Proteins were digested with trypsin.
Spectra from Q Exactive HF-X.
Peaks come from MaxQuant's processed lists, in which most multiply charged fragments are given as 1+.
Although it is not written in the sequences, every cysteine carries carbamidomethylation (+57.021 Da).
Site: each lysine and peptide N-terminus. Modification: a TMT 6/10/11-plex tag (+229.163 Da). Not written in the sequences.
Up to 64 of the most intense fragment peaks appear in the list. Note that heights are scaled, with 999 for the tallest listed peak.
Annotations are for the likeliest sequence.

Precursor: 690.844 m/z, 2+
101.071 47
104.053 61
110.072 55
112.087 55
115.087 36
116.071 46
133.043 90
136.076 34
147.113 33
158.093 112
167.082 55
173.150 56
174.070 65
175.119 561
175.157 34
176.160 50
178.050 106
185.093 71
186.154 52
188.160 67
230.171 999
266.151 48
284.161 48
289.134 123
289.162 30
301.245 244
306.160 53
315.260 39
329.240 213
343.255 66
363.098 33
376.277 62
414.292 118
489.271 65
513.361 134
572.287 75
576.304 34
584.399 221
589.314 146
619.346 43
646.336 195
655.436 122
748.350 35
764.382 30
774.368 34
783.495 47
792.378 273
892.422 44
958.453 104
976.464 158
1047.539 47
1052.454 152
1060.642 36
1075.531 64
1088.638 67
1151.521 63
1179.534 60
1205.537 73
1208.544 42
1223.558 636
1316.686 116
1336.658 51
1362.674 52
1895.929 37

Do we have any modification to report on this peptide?
No modification to report.

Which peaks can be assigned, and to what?
175.119: y1+ +R; 306.160: y2+ +M; 589.314: y5+ +PSV; 892.422: y8+ +SDT; 1052.454: y9+ +C; 329.240: b1+ +V; 489.271: b2+ +C; 576.304: b3+ +S; 792.378: b5+ +DT; 976.464: b7+ +PS; 1075.531: b8+ +V; 158.093: y1-NH3+; 289.134: y2-NH3+; 572.287: y5-NH3+; 774.368: b5-H2O+; 958.453: b7-H2O+; 301.245: a1+; 764.382: a5+; 1047.539: a8+; 266.151: internal PSV-H2O; 284.161: internal PSV; 363.098: internal CSD; 104.053: imm M; 112.087: imm R-NH3; 133.043: imm C(cam); 230.171: whole tag

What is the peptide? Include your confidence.
1. VCSDTPSVMR - 99%

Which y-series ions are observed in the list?
y1, y2, y5, y8 and y9.

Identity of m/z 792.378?
The annotation at m/z 792.378 is b5+, which stands for the first 5 residues (VCSDT), charge 1+.

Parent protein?
Post-GPI attachment to proteins factor 6 (PGAP6, Q9HCN3), residues 378 to 387.

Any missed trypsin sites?
Zero missed sites.